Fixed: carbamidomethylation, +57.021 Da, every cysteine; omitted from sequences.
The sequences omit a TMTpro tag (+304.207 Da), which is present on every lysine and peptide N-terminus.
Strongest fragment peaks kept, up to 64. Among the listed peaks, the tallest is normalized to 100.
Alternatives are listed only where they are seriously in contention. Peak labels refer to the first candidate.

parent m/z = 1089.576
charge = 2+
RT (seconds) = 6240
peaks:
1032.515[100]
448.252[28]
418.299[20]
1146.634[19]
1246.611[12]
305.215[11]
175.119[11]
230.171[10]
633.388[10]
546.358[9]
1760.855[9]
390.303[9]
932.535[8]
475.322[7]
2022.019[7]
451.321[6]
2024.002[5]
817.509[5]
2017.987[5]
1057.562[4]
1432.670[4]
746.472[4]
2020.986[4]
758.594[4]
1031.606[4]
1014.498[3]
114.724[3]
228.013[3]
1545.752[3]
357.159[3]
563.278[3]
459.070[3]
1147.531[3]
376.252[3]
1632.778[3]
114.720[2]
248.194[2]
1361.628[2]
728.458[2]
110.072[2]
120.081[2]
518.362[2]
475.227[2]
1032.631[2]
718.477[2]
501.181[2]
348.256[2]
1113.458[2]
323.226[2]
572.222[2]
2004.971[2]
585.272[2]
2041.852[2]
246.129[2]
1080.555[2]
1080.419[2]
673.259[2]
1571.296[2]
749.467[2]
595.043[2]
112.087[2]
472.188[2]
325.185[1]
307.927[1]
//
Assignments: 175.119 y1, 448.252 y4, 563.278 y5, 1032.515 y9, 1147.531 y10, 1246.611 y11, 1361.628 y12, 1432.670 y13, 1545.752 y14, 1632.778 y15, 1760.855 y17, 418.299 b1, 475.322 b2, 546.358 b3, 633.388 b4, 746.472 b5, 817.509 b6, 932.535 b7, 1031.606 b8, 1146.634 b9, 1014.498 y9-H2O, 728.458 b5-H2O, 390.303 a1, 518.362 a3, 718.477 a5, 357.159 internal PMQ, 472.188 internal DPMQ, 585.272 internal PMQLD, 112.087 imm. R-NH3, 305.215 intact tag
Best match: IGASLADVDPMQLDSSVR
Confidence in the match: near certain, 99%
Alternative assignments: -
PTMs: only the fixed ones; Chemical formula: C86[13C]7H157N23[15N]2O32S; Theoretical neutral mass: 2177.1323 Da; Intensity explained: 76%; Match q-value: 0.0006; Protein match: ATPase family AAA domain-containing protein 2 (ATAD2, Q6PL18); Protein positions: 407-424; Taxon: Homo sapiens; Observed mass: 2177.137 Da; Order not shown by the fragments: P10-L13, S15-V17

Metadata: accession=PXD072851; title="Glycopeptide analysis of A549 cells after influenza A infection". Sample details: organism: Homo sapiens; influenza A virus; strain: A549; material: cells; fraction: F14. Peptides were produced with trypsin as the protease. Fragment ions were generated by HCD.